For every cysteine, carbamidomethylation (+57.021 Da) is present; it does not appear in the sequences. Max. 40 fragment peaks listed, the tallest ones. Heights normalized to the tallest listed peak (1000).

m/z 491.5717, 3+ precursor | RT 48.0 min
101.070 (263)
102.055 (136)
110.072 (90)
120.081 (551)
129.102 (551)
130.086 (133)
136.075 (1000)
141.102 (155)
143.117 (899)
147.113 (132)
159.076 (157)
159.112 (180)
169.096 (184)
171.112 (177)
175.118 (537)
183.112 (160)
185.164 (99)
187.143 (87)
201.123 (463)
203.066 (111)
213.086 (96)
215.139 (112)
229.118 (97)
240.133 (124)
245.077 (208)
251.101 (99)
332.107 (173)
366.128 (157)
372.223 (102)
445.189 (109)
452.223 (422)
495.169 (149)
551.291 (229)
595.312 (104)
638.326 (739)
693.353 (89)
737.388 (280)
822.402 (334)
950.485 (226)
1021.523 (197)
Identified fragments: 175.118 y1 +R | 452.223 y3 +YN | 551.291 y4 +V | 638.326 y5 +S | 737.388 y6 +V | 251.101 b2 +YS | 366.128 b3 +D | 495.169 b4 +E | 332.107 SDE internal | 445.189 SDEL internal | 101.070 imm Q | 102.055 imm E | 136.075 imm Y
Suggested sequence: YSDELQVSVYNR
Match confidence: near certain
Mods: none; Formula: C64H97N17O23; Monoisotopic mass: 1471.6943 Da; Precursor mass error: -0.7 ppm; Share of listed intensity explained: 42%; Cleavages seen: 8 of 11

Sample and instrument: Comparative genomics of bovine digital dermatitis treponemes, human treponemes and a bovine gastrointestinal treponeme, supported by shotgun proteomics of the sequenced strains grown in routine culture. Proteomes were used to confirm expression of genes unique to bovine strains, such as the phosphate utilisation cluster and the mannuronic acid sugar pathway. Sample details: material: cell pellet. The peptides come from proteins digested with trypsin. Run on Q Exactive.